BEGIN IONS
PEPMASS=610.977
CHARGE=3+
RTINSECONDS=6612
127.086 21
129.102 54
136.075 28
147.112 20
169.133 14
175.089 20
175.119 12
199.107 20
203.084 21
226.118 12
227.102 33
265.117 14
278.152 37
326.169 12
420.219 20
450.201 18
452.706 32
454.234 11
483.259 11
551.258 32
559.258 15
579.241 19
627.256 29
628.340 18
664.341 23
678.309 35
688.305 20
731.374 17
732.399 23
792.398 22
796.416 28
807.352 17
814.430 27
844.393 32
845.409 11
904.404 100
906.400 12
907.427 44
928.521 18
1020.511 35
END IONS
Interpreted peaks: 147.112 y1 +K, 278.152 y2 +M, 450.201 y4 +GD, 579.241 y5 +E, 678.309 y6 +V, 807.352 y7 +E, 904.404 y8 +P, 452.706 y8 2+, 814.430 b8, 129.102 y1-H2O, 199.107 b4-NH3 2+, 796.416 b8-H2O, 326.169 int(PEV), 627.256 int(PEVEGD)
Match: LKGDVDVSLPEVEGDMK
Chance of being right: 99%
Mods: none
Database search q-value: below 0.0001
Precursor neutral mass: 1829.909 Da

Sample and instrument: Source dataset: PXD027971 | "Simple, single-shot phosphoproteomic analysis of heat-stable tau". Organisms in this study: Macaca mulatta and Rattus norvegicus. Sample conditions: material: dorsolateral prefrontal cortex; time: 25.3 years of age; age group: aged; extract: heat-stable fraction, total lysate (unenriched). The peptides result from digestion with trypsin. Instrument: Q Exactive.